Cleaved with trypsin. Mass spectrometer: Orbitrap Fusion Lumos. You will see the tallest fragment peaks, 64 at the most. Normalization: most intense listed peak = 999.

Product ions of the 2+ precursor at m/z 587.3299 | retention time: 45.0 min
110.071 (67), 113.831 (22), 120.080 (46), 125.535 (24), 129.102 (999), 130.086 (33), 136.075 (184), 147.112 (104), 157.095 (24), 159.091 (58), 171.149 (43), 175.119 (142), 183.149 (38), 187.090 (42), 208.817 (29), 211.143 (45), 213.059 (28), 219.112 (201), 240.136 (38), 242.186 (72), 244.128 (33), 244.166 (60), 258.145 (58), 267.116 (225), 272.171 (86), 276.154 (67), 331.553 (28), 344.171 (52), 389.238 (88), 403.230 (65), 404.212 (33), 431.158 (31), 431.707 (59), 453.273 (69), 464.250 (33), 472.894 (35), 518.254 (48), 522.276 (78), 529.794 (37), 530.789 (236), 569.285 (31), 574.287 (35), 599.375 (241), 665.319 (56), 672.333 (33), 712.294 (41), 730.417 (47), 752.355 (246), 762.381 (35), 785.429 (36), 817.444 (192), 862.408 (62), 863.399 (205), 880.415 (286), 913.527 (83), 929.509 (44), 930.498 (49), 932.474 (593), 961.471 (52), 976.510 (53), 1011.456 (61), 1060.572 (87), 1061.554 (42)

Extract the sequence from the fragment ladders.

With a charge of 2+, the precursor at m/z 587.3299 amounts to 1172.645 Da as a neutral molecule.

y-ion series, C-terminus onward, starting at 19.018 (water plus a proton):
y1 147.112: +128.094 = K
y2 276.154: +129.042 = E
y3 389.238: +113.084 = L/I
y5 599.375: +210.137 = tentatively L/I + P, order unknown
y6 730.417: +131.042 = M
y7 817.444: +87.027 = S
y8 932.474: +115.030 = D
y9 1060.572: +128.098 = K
From the last y ion up to MH+: 113.08 = L/I

Reading the b ions from the N-terminus, with a proton (1.007) as the start:
b2 242.186: +241.179 = tentatively K + L/I, order unknown
b ion 672.333: +430.147 = a stretch of undetermined residues
b ion 785.429: +113.096 = L/I
Last b ion to whole peptide (MH+, less water): 370.21 = a stretch of undetermined residues

Joining the ladders at b 672.333 and y 599.375: 97.05 = P

The matching peptide is IKDSMPLLEK; 1172.647 Da is its calculated mass. The ladders do not distinguish L from I.

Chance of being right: 99%
Explained peaks: y1-H2O+ 129.102, y1-NH3+ 130.086, y1+ 147.112, b2+ 242.186, y2-H2O+ 258.145, y2+ 276.154, y3+ 389.238, DSMP internal 431.158, PLLE internal 453.273, y9-NH3++ 522.276, y9++ 530.789, y5+ 599.375, b6+ 672.333, y6+ 730.417, b7+ 785.429, y7+ 817.444, y8+ 932.474, y9+ 1060.572
Probable second peptide in the scan: YMQSFDVER, charge 2, m/z 587.76; its peaks: y1+ 175.119, y3+ 403.230, y4+ 518.254, y6+ 752.355, y7+ 880.415, y8+ 1011.456